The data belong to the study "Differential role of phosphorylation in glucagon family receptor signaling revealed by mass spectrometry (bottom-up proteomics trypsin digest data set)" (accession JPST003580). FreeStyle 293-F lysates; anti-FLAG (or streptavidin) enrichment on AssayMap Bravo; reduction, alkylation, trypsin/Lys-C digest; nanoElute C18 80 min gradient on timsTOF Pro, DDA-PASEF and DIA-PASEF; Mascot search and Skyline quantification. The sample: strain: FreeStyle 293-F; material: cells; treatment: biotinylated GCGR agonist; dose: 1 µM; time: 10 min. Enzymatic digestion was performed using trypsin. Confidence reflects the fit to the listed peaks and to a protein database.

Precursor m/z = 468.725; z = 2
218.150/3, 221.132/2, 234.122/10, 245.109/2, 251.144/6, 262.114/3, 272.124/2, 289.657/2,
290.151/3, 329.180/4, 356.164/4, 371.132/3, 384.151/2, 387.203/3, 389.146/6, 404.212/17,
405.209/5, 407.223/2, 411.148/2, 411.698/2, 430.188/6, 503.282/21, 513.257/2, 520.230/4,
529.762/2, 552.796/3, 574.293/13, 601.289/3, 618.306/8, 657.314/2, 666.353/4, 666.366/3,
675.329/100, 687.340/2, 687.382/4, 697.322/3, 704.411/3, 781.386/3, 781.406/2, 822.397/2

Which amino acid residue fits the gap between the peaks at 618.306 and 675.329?
The match is glycine (G): gap 57.023, residue mass 57.021.

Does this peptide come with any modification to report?
Yes, the peptide is modified: carbamidomethylation on the N-terminus.

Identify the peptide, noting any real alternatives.
  (cam)-GFGDVGEAK (prob. 0.85)
  something else (prob. 0.15)

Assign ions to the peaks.
675.329 [y_7], 503.282 [y_5], 404.212 [y_4], 234.122 [a_2], 618.306 [y_6], 329.180 [y_3-H2O], 601.289 [y_6-NH3], 218.150 [y_2], 262.114 [b_2], 657.314 [y_7-H2O], 272.124 [internal GDV], 822.397 [y_8], 411.698 [y_8++]

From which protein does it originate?
Ubiquitin-associated protein 2-like (UBAP2L, Q14157), residues 345 to 353.

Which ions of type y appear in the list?
y2, y4, y5, y6, y7 and y8.

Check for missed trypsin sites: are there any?
The peptide contains none.